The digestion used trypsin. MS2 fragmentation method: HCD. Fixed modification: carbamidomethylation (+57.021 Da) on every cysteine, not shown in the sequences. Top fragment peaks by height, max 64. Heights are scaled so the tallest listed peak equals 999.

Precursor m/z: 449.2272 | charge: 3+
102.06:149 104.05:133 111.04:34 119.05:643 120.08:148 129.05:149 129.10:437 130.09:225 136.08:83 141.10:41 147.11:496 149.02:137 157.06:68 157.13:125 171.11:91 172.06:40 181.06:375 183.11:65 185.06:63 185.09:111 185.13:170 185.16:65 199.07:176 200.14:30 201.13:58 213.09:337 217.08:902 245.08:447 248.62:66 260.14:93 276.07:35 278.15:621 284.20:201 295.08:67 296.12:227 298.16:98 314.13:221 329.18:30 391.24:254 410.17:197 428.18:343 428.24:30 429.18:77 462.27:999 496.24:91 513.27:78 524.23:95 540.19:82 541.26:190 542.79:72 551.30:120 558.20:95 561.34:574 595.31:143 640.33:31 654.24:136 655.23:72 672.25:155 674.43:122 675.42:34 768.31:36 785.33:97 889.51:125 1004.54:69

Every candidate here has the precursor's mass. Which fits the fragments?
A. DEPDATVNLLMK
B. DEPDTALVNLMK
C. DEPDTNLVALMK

Option C. Count the b and y ions that match: 7 for A, 8 for B and 13 for C.

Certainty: 99%
Peak labels: 102.06 Imm-E; 104.05 Imm-M; 129.10 y1-H2O; 130.09 y1-NH3; 147.11 y1; 157.13 int AL-CO; 171.11 int VA; 185.09 int PD-CO; 185.13 int AL; 213.09 int PD; 217.08 a2; 245.08 b2; 260.14 y2-H2O; 278.15 y2; 284.20 int LVA; 314.13 a3; 329.18 int TNL; 391.24 y3; 428.18 int PDTN; 462.27 y4; 540.19 b5-H2O; 541.26 int PDTNL; 542.79 y10-NH3++; 551.30 y10++; 558.20 b5; 561.34 y5; 640.33 int PDTNLV; 654.24 b6-H2O; 655.23 b6-NH3; 672.25 b6; 674.43 y6; 768.31 b7-NH3; 785.33 b7; 889.51 y8; 1004.54 y9